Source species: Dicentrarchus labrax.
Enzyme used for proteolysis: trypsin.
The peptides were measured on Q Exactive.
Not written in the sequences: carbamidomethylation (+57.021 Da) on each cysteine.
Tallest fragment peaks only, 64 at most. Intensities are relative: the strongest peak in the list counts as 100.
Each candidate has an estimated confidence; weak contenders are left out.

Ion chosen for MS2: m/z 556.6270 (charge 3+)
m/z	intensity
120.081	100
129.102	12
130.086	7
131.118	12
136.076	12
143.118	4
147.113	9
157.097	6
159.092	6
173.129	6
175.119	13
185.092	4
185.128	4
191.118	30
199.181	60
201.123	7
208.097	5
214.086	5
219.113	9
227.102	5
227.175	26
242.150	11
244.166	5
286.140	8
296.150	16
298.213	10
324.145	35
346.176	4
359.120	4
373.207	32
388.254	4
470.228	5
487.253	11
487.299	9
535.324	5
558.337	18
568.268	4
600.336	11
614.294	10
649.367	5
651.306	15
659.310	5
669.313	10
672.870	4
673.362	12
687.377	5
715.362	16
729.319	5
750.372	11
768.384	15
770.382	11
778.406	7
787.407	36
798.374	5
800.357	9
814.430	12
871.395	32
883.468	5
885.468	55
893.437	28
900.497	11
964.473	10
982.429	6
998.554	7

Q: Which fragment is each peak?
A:
y1: 147.113
y2: 244.166
y4: 487.299
y5: 558.337
y6: 673.362
y7: 787.407
y8: 900.497
y12^2+: 672.870
b2: 324.145
b4: 568.268
b5: 669.313
b6: 768.384
y1-H2O: 129.102
y1-NH3: 130.086
y7-NH3: 770.382
y8-NH3: 883.468
b5-H2O: 651.306
b6-H2O: 750.372
a2: 296.150
int(PFT): 346.176
F immonium: 120.081
W immonium: 159.092

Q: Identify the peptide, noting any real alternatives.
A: HWPFTVINDASRPK
Probability: 99%
Other candidates: none
Apparently also in the isolation window: IIAVDINPEK (2+), giving b2 227.175, b3 298.213, y3 373.207, y4 487.253, y5 600.336, y6 715.362, y7 814.430, y8 885.468, y9 998.554